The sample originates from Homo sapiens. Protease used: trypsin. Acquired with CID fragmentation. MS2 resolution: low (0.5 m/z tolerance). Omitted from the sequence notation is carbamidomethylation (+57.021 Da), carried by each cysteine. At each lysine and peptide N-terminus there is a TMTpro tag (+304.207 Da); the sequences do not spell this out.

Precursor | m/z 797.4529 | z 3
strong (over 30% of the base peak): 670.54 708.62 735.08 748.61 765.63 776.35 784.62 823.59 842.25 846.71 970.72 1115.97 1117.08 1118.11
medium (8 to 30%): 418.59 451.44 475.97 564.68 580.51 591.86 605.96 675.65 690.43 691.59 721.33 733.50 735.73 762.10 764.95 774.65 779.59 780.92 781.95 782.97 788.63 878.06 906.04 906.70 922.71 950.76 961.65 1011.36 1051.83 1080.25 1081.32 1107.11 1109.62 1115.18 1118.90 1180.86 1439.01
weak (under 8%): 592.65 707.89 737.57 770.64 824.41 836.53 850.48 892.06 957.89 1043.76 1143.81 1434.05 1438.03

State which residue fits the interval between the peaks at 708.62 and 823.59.
That is a gap of 114.97, so it matches aspartate (D) (residue mass 115.03).

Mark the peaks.
y1: 451.44
b3^2+: 475.97
y2: 580.51
b5^2+: 605.96
b6^2+: 670.54
y3-NH3: 691.59
y3: 708.62
y9^2+: 721.33
b7^2+: 735.08
b1: 737.57
b8^2+: 784.62
y4: 823.59
y4 M+1: 824.41
b9^2+: 842.25
b10^2+: 906.04
y5 or a3: 922.71
b3: 950.76
b11-H2O^2+: 961.65
b11^2+: 970.72
y7: 1180.86

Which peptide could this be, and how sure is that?
KVNPYEEVDQEK
ID confidence: near certain, 99%
Not ruled out: nothing close

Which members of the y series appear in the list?
y1, y2, y3, y4, y7 and y9.

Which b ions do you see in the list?
b1, b3, b5, b6, b7, b8, b9, b10 and b11.

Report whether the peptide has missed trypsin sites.
missed=1; after K1.